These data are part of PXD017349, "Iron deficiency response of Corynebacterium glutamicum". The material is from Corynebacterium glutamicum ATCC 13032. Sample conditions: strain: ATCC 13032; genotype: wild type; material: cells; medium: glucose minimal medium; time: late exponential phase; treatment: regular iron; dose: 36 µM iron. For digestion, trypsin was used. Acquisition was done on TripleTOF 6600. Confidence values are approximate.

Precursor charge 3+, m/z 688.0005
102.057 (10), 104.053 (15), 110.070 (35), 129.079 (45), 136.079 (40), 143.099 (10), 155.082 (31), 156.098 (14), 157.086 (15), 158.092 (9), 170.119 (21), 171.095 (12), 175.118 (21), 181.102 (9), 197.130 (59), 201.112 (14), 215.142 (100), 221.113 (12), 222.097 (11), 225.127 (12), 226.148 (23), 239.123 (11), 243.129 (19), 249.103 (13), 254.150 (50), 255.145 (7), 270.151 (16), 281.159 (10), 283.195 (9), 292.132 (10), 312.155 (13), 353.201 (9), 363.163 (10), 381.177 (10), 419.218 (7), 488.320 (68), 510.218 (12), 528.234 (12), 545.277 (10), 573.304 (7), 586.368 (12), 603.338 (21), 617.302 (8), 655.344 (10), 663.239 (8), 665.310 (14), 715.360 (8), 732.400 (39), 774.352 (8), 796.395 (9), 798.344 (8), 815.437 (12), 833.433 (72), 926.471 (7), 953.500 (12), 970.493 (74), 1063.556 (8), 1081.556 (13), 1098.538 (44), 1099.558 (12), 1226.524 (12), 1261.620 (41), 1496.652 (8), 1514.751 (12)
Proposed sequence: EISSMPGVYQHTEDSLLR
Estimated confidence: high
Elemental formula: C88H140N24O31S
Calculated monoisotopic mass: 2060.9837 Da
Precursor mass error: -2.0 ppm
Share of listed intensity explained: 55%
Bonds covered: 10 of 17
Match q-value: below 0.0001
Protein: Delta-aminolevulinic acid dehydratase (Cgl0431, Q8NT79)
Organism: Corynebacterium glutamicum
Residues whose order the peaks leave open: E1-I2, S3-M5, P6-V8, S15-L17
Matched peaks: 102.057 a_1, 104.053 imm. M, 110.070 imm. H, 155.082 internal PG, 158.092 y_1-NH3, 175.118 y_1, 215.142 a_2, 225.127 b_2-H2O, 243.129 b_2, 254.150 internal PGV, 312.155 b_3-H2O, 488.320 y_4, 603.338 y_5, 715.360 y_6-NH3, 732.400 y_6, 815.437 y_7-H2O, 833.433 y_7, 970.493 y_8, 1098.538 y_9, 1261.620 y_10, 1514.751 y_13